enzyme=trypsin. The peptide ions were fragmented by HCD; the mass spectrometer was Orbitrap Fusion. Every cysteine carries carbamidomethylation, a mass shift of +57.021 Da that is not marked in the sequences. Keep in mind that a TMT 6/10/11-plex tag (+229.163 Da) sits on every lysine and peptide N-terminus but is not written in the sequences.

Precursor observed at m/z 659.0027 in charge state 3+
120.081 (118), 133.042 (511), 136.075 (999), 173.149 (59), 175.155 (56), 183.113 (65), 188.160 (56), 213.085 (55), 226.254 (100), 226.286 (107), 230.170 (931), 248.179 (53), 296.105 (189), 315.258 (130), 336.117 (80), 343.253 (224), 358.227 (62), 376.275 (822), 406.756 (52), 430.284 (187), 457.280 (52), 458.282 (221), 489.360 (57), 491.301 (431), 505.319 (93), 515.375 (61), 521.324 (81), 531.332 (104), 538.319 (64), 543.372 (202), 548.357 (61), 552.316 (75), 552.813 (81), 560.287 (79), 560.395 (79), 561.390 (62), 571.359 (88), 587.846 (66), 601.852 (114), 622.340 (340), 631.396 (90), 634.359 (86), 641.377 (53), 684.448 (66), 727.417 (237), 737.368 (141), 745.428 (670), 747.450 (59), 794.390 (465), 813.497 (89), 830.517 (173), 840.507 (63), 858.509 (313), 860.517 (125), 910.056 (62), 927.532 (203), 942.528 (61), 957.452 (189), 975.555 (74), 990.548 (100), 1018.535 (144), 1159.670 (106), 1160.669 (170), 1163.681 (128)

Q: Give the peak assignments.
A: 376.275: y(1) +K | 491.301: y(2) +D | 622.340: y(3) +M | 737.368: y(4) +D | 794.390: y(5) +G | 957.452: y(6) +Y | 343.253: b(1) +I | 430.284: b(2) +S | 543.372: b(3) +L | 745.428: b(5) +N(deam)S | 858.509: b(6) +L | 1018.535: b(7) +C | 727.417: b(5)-H2O | 840.507: b(6)-H2O | 315.258: a(1) | 515.375: a(3) | 830.517: a(6) | 990.548: a(7) | 336.117: int YGD | 133.042: imm C(cam) | 136.075: imm Y | 230.170: tag ion

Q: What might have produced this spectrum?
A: ISLN(deam)SLCYGDMDK
Match confidence: good, 95%

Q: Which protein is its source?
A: Copine-3 (CPNE3, O75131), residues 196 to 208.